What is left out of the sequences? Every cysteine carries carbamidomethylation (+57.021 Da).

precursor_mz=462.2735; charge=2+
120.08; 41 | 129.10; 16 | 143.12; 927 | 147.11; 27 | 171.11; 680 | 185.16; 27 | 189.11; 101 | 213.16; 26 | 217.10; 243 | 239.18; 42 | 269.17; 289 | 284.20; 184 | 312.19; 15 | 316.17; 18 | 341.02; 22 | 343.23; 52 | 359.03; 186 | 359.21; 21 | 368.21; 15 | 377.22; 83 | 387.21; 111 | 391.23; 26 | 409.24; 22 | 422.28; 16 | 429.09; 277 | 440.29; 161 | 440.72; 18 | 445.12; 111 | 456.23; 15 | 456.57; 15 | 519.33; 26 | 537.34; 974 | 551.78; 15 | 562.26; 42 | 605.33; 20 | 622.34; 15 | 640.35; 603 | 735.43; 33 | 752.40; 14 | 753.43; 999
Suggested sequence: [Acetyl]-KLAERHK (prob. 70%); other (prob. 30%)
Measured neutral mass: 922.532 Da
Identified fragments: 147.11 (y1) | 640.35 (y5) | 753.43 (y6) | 377.22 (y6++) | 171.11 (b1) | 284.20 (b2) | 129.10 (y1-H2O) | 622.34 (y5-H2O) | 735.43 (y6-H2O) | 368.21 (y6-H2O++) | 143.12 (a1)

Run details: Organism: Homo sapiens. Peptides were generated by digestion with trypsin. Precursors were fragmented using HCD.